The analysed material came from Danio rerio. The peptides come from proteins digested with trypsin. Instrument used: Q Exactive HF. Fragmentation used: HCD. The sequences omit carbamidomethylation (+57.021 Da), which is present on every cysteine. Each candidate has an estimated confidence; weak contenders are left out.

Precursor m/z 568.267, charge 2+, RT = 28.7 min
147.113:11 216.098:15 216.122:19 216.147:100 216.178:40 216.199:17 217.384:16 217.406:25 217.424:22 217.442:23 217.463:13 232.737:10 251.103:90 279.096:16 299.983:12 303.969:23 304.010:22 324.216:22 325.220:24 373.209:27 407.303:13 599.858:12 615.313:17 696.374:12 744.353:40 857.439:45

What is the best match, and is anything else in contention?
DYLEQNPEK
Est. probability: 0.99

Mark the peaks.
147.11 (y_1) | 251.10 (a_2) | 279.10 (b_2) | 373.21 (y_3) | 615.31 (y_5) | 744.35 (y_6) | 857.44 (y_7)

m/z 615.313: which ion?
That's y_5 at m/z 615.313, in other words the last 5 residues (QNPEK), charge 1+.